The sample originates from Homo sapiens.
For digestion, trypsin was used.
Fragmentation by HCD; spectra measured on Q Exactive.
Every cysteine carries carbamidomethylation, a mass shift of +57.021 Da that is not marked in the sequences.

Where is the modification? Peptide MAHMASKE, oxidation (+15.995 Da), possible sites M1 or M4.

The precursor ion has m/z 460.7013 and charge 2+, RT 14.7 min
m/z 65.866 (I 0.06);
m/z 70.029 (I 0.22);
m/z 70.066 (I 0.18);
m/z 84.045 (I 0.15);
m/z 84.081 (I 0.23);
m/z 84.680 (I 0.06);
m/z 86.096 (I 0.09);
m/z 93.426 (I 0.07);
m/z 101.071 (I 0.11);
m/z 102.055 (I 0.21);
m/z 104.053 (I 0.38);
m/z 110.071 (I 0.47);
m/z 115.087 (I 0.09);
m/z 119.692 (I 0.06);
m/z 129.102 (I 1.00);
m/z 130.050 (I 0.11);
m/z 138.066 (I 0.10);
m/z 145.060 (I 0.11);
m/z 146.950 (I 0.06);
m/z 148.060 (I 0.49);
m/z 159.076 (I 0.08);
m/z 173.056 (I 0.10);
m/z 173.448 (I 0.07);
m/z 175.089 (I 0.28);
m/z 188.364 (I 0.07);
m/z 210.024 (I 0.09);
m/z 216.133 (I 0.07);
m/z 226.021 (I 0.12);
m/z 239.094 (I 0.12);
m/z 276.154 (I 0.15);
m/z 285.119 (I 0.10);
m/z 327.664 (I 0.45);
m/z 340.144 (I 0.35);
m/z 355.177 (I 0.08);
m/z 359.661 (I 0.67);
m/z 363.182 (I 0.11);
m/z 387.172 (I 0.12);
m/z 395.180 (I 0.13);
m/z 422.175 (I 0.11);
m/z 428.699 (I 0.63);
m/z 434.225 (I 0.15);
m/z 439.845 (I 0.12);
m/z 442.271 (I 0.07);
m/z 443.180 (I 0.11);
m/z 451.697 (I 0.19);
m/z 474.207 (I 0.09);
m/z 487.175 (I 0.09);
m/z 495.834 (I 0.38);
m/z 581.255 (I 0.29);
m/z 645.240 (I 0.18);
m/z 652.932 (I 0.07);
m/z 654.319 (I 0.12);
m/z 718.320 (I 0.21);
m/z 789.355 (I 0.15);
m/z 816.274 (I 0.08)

Modification site M4, peptide MAHM[+15.9949]ASKE. With the modification on M4 there is a fit to b3 at 340.144, y6^2 at 359.661 and y5 at 581.255; with it on M1 there is not.

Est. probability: 0.99
Assignments: 84.045 [immonium E-H2O], 84.081 [immonium K-NH3], 102.055 [immonium E], 104.053 [immonium M], 110.071 [immonium H], 130.050 [y1-H2O], 148.060 [y1], 159.076 [internal AS], 175.089 [a2], 216.133 [internal SK], 276.154 [y2], 327.664 [y6-CH4SO^2], 340.144 [b3], 359.661 [y6^2], 363.182 [y3], 387.172 [b7^2], 395.180 [y7^2], 428.699 [p-CH4SO^2], 434.225 [y4], 451.697 [p-H2O^2], 487.175 [b4], 581.255 [y5], 645.240 [b6], 654.319 [y6-CH4SO], 718.320 [y6], 789.355 [y7]